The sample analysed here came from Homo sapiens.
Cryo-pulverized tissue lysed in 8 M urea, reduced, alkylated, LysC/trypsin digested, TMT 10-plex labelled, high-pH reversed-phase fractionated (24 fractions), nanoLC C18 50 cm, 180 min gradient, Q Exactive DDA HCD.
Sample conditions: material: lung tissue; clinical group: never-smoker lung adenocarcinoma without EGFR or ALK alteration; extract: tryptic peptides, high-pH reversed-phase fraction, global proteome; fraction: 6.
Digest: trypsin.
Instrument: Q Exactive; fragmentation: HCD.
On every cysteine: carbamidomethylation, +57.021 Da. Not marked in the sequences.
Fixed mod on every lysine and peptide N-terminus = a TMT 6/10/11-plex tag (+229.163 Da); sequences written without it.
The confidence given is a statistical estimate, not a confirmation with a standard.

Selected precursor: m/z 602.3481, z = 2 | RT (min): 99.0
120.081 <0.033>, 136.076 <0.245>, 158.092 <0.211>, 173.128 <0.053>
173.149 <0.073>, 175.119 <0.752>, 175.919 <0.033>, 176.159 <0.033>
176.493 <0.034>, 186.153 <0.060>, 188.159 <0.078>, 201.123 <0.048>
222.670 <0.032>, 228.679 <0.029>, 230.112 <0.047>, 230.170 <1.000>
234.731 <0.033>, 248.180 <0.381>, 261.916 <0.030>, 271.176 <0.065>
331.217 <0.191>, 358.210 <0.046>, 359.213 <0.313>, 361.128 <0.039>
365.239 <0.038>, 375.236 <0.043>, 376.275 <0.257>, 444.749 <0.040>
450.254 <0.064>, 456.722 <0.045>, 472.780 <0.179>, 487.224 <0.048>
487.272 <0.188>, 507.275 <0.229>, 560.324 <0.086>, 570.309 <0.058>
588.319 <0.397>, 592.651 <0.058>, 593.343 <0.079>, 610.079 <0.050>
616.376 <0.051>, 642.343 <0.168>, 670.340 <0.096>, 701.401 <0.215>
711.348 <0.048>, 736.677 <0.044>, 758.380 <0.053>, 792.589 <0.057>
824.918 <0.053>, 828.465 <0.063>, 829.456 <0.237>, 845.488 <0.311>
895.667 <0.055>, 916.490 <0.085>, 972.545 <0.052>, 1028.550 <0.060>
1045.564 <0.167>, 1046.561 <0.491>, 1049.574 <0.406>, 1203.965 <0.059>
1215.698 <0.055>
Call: EQTLQSLR (0.99)
Chemical formula: C48[13C]4H91N14[15N]O17
Calculated mass: 1202.6822 Da
Precursor mass error: -0.5 ppm
Share of listed intensity explained: 51%
Backbone bonds with an ion: 7 of 7
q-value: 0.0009
From protein: Serine/threonine-protein kinase SIK3 (SIK3, Q9Y2K2)
Location: 361-368
What each peak is: {"158.092": "y1-NH3", "175.119": "y1", "230.170": "cleaved tag", "271.176": "y2-NH3", "331.217": "a1", "358.210": "y3-NH3", "359.213": "b1", "375.236": "y3", "487.272": "b2", "560.324": "a3", "570.309": "b3-H2O", "588.319": "b3", "593.343": "precursor-H2O++", "616.376": "y5", "701.401": "b4", "828.465": "y7-NH3", "829.456": "b5", "845.488": "y7", "916.490": "b6"}